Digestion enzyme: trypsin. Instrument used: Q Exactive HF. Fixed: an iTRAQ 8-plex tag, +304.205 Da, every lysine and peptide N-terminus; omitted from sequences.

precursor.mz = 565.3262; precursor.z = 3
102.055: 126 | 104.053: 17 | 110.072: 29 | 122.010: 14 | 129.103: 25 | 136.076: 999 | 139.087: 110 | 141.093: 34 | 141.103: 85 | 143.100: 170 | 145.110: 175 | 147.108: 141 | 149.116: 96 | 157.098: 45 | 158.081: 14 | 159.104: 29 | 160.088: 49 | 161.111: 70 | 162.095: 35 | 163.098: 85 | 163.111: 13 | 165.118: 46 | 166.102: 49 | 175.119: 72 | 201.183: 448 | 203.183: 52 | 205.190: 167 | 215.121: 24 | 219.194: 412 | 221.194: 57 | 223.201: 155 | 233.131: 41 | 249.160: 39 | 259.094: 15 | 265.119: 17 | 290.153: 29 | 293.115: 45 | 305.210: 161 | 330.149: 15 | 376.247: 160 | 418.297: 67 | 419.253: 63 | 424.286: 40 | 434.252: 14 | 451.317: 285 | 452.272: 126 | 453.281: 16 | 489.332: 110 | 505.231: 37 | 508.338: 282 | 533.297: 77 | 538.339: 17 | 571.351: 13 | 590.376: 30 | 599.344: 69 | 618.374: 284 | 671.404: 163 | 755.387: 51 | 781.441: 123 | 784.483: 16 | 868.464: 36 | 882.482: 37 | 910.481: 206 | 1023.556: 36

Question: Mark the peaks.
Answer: 136.08 = immonium Y, 451.32 = y(1), 618.37 = b(3), 508.34 = y(2), 910.48 = b(5), 671.40 = y(3), 305.21 = whole tag, 376.25 = b(1), 102.06 = immonium E, 781.44 = b(4), 489.33 = b(2), 293.12 = internal EY, 882.48 = a(5), 1023.56 = b(6), 590.38 = a(3), 265.12 = internal EY-CO, 784.48 = y(4)

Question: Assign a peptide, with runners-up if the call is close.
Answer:
  ALEYEIYGK 0.99

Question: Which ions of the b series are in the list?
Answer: b1, b2, b3, b4, b5 and b6.

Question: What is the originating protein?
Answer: C-reactive protein-like (A0A3Q1GSU5), residues 248 to 256.